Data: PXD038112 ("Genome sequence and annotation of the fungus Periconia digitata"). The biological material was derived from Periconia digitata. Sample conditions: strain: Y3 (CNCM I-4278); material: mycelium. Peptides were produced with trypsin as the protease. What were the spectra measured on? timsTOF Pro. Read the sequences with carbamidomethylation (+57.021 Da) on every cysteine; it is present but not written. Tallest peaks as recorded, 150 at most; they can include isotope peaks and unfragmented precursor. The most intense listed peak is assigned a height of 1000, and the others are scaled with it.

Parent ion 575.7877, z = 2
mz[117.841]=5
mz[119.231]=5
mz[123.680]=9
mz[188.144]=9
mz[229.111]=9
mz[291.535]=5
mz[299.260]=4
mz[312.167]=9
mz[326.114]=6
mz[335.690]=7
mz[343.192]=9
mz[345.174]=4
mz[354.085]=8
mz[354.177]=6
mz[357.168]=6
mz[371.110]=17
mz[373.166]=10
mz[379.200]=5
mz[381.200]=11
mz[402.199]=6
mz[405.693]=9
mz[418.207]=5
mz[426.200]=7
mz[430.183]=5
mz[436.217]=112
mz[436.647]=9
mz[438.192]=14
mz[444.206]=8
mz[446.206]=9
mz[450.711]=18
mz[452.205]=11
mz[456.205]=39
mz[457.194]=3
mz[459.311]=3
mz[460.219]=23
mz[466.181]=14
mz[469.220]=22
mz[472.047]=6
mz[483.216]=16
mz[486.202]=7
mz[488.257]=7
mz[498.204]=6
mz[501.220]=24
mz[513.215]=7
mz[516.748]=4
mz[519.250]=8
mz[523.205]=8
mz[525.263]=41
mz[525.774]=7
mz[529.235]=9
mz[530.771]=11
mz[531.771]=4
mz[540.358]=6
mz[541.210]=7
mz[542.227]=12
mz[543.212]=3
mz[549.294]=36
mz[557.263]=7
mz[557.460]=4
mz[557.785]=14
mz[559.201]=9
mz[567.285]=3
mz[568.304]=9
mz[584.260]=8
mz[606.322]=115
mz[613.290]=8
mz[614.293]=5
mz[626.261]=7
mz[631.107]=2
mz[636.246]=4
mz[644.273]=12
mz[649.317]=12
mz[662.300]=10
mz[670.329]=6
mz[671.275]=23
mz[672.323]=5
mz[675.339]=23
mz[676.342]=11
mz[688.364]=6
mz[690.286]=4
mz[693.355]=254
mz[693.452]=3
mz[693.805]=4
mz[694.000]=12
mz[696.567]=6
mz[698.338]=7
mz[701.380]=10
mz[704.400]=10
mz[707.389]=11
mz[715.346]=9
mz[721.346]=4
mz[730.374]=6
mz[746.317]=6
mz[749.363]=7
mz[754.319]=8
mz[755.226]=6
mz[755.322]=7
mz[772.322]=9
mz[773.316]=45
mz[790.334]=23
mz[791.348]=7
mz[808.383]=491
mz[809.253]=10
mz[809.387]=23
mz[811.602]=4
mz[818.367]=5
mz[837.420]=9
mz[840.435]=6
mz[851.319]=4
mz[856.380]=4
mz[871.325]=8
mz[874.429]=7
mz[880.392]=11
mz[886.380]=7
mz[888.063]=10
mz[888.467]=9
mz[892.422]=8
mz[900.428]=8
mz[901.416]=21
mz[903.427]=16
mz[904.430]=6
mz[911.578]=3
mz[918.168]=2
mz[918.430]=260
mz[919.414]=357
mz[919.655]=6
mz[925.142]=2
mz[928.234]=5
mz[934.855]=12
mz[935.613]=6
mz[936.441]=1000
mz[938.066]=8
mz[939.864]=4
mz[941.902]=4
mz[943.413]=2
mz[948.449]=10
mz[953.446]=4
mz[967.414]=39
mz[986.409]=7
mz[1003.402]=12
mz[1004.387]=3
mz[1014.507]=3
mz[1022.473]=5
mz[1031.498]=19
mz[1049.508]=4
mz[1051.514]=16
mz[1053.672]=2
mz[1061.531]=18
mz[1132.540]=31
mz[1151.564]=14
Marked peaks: 379.200 -> y3 +MTK | 436.217 -> y4 +G | 549.294 -> y5 +I | 606.322 -> y6 +G | 693.355 -> y7 +S | 808.383 -> y8 +D | 936.441 -> y9 +Q | 1049.508 -> y10 +I | 525.263 -> y10 2+ | 343.192 -> b3 +TIQ | 715.346 -> b7 | 903.427 -> b9 +GM | 418.207 -> y4-H2O | 675.339 -> y7-H2O | 791.348 -> y8-NH3 | 918.430 -> y9-H2O | 919.414 -> y9-NH3 | 1031.498 -> y10-H2O | 516.748 -> y10-NH3 2+ | 584.260 -> b6-H2O | 698.338 -> b7-NH3 | 886.380 -> b9-NH3 | 567.285 -> precursor-NH3 2+ | 373.166 -> internal DSGI | 444.206 -> internal IQDS | 676.342 -> y7-H2O iso1 | 809.387 -> y8 iso1 | 904.430 -> b9 iso1
Plausible peptides:
1. TIQDSGIGMTK 99%
Mods: none | Theoretical neutral mass: 1149.5700 Da | Share of listed intensity explained: 72% | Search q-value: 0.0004 | Species: Periconia digitata | Cleavage: one end was not made by the enzyme